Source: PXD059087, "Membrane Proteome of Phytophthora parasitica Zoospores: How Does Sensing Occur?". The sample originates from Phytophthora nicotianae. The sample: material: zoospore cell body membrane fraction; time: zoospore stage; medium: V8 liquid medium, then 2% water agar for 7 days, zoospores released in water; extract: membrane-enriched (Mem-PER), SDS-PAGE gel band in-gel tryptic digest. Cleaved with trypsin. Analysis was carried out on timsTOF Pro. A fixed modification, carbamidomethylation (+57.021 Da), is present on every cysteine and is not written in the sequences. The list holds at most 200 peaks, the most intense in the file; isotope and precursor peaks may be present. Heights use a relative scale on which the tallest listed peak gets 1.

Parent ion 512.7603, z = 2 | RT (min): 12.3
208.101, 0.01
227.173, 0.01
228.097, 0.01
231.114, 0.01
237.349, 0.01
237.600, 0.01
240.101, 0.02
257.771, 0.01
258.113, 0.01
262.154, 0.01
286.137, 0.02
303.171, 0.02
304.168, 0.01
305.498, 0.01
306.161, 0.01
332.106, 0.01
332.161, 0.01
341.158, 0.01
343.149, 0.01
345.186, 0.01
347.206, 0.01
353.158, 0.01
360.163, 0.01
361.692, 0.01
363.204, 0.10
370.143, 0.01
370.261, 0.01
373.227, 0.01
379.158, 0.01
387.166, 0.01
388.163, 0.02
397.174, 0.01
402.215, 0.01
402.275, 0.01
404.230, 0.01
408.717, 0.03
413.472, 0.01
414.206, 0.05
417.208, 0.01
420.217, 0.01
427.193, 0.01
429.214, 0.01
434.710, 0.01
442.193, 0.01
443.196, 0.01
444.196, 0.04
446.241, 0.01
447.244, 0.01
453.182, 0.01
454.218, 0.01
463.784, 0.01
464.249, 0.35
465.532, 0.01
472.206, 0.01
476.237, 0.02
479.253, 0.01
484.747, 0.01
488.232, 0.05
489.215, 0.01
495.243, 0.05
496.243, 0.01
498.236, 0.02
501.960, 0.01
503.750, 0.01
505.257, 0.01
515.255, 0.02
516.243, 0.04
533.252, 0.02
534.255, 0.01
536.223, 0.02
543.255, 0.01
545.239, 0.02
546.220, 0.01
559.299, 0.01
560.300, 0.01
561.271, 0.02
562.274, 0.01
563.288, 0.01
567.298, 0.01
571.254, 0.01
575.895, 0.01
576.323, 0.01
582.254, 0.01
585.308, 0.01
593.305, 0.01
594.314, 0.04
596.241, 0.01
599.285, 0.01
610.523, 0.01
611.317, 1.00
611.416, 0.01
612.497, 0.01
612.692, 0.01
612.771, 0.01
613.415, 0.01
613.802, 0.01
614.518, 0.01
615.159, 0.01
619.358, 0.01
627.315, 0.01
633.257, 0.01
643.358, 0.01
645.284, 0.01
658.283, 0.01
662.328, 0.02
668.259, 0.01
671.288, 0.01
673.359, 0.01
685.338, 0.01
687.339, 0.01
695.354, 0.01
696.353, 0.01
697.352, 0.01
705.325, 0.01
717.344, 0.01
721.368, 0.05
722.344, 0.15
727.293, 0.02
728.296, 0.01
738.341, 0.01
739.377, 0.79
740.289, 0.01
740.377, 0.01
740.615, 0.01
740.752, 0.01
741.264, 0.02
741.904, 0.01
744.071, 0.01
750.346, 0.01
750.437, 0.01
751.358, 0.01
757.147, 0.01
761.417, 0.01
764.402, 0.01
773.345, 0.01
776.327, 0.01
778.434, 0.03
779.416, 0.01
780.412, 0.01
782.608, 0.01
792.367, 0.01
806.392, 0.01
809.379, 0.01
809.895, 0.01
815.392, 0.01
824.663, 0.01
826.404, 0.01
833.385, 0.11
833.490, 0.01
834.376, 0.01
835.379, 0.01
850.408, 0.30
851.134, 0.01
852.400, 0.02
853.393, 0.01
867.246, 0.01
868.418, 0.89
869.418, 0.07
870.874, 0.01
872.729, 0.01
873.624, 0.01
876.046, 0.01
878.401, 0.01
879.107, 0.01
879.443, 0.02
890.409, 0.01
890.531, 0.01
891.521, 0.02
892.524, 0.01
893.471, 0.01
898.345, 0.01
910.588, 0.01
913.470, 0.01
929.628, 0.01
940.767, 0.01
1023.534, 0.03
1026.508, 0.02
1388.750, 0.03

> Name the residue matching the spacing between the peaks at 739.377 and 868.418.
The residue mass of glutamate (E) is 129.043, which matches the gap of 129.041.

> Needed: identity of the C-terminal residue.
R = arginine.

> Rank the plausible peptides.
GVEQFTTSR
ID confidence: 99%

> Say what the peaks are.
y2 262.154; b3 286.137; y5 2+ 306.161; y3-H2O 345.186; y3 363.204; b4-NH3 397.174; b4 414.206; y7 2+ 434.710; y4-H2O 446.241; y4-H2O M+1 447.244; y4 464.249; prec-H2O 2+ 503.750; b5-H2O 543.255; b5 561.271; b5 M+1 562.274; y5-H2O 593.305; y5 611.317; b6-NH3 645.284; b6 662.328; y6-H2O 721.368; y6-NH3 722.344; y6 739.377; y6 M+1 740.377; b8-NH3 833.385; b8 850.408; y7 868.418; y7 M+1 869.418